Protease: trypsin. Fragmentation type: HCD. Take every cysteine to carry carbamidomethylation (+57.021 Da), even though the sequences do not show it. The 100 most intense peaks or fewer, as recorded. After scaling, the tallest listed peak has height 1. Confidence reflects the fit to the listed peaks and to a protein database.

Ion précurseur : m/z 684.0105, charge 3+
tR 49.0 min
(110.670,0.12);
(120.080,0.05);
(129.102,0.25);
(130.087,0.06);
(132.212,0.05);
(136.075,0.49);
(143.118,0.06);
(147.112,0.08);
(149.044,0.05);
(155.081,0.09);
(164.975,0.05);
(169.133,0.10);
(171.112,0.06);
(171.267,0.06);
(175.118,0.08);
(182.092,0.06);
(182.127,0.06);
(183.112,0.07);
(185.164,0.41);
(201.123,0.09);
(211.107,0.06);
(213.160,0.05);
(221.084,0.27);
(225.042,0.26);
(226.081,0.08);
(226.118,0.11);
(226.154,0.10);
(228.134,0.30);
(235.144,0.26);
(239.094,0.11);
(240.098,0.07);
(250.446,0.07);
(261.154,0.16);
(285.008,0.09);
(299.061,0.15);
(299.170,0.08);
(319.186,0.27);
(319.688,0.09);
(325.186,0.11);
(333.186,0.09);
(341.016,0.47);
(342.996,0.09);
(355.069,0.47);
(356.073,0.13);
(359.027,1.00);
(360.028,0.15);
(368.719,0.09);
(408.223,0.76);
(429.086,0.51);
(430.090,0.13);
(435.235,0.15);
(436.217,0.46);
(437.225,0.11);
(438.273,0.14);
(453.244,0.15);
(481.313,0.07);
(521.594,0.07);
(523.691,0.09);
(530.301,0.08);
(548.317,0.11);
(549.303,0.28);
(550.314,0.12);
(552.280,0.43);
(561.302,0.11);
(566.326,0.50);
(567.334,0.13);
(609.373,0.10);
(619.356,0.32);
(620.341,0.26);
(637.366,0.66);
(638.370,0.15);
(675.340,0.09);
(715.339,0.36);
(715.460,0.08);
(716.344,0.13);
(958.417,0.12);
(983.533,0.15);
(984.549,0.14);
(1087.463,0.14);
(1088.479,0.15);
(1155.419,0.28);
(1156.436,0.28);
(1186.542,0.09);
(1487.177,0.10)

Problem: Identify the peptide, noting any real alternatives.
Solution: QAGPVIAVQVENEYGSFNK (prob. 0.99)

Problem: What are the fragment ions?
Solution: 147.112 is y1 | 261.154 is y2 | 408.223 is y3 | 552.280 is y5 | 715.339 is y6 | 958.417 is y8 | 1087.463 is y9 | 1186.542 is y10 | 453.244 is b5 | 566.326 is b6 | 637.366 is b7 | 129.102 is y1-H2O | 130.087 is y1-NH3 | 182.092 is b2-H2O | 435.235 is b5-H2O | 436.217 is b5-NH3 | 548.317 is b6-H2O | 549.303 is b6-NH3 | 619.356 is b7-H2O | 620.341 is b7-NH3 | 609.373 is a7 | 226.118 is internal AGP | 299.170 is internal AVQ | 325.186 is internal AGPV | 120.080 is F immonium | 136.075 is Y immonium | 567.334 is b6 isotope | 638.370 is b7 isotope | 716.344 is y6 isotope

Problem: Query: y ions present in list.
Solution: y1, y2, y3, y5, y6, y8, y9 and y10.